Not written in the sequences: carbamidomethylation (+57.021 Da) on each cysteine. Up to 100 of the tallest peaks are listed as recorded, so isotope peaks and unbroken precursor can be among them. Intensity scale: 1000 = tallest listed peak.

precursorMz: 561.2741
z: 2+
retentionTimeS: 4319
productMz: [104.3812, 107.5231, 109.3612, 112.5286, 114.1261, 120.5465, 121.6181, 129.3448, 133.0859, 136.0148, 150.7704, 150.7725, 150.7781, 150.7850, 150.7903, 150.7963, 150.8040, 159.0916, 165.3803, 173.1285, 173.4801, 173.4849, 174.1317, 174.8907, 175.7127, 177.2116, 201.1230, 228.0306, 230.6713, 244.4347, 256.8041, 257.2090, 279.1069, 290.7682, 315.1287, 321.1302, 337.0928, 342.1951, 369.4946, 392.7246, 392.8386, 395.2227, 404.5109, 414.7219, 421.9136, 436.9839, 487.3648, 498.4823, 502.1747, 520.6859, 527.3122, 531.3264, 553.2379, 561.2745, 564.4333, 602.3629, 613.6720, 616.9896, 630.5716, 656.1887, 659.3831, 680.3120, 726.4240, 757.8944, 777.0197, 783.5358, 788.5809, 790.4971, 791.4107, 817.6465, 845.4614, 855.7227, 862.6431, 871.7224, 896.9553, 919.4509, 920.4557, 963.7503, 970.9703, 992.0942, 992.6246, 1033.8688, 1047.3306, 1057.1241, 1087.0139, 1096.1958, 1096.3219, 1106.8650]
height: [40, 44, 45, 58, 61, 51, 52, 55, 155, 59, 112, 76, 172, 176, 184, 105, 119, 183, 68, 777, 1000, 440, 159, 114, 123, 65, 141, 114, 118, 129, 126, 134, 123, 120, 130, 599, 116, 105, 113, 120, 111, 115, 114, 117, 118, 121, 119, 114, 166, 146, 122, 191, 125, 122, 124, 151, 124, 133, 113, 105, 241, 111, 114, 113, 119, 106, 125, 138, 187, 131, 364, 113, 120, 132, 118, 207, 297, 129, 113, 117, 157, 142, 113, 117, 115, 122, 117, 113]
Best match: EM(+15.99)WGASVLGR - 0.90
Modifications: oxidation on M2
Share of listed intensity explained: 12%
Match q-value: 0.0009
Source protein: Uncharacterized protein (CHLRE_01g004000v5, A0A2K3E4X3)
Organism: Chlamydomonas reinhardtii
Annotated peaks: 159.09 [imm W], 414.72 [y(8)-NH3++], 502.17 [b(4)-H2O+], 531.33 [y(5)+], 561.27 [precursor++], 602.36 [y(6)+], 659.38 [y(7)+], 845.46 [y(8)+]

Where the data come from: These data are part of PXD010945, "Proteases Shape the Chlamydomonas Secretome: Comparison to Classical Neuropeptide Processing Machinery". The sample analysed here came from Chlamydomonas reinhardtii. Conditions of this sample: material: soluble secretome of mating gametes; extract: SDS-PAGE gel slice, tryptic digest. The peptides result from digestion with trypsin. Instrument: Orbitrap Fusion, HCD.